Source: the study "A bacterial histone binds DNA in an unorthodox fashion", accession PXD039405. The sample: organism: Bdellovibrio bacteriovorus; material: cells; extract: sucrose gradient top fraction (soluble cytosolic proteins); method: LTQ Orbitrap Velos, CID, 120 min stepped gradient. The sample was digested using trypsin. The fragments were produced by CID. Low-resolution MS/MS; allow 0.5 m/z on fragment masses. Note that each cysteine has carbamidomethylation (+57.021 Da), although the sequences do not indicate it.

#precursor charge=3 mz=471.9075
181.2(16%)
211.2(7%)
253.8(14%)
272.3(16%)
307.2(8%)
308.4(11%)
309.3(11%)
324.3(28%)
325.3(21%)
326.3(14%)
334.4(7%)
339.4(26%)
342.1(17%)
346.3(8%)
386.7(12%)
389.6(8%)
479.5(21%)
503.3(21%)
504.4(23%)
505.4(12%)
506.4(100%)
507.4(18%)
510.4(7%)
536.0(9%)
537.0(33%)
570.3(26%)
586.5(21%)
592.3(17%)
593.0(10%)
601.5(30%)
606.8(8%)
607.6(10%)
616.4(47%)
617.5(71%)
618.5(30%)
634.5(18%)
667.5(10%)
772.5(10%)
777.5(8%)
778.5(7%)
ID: DPEDIPLQPHPR - almost certain, 99%
Modifications: none
Calculated mass: 1412.7048 Da
Mass error: -2.9 ppm
Cleavages seen: 9 of 11
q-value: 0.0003
Protein match: TIGR03545 family protein (B9G79_04545, A0A1Z3N5Z5)
Position in protein: 349-360
Precursor neutral mass: 1412.701 Da
Stretches of unproven order: D1-P2, P11-R12
Identified fragments:
y4++	253.8
y2+	272.3
b3-H2O+	324.3
b6++	334.4
b3+	342.1
y8++	479.5
b9++	503.3
y4+	506.4
y4+ 13C	507.4
y9++	537.0
b5+	570.3
y10++	601.5
y5-H2O+	616.4
y5+	634.5
b6+	667.5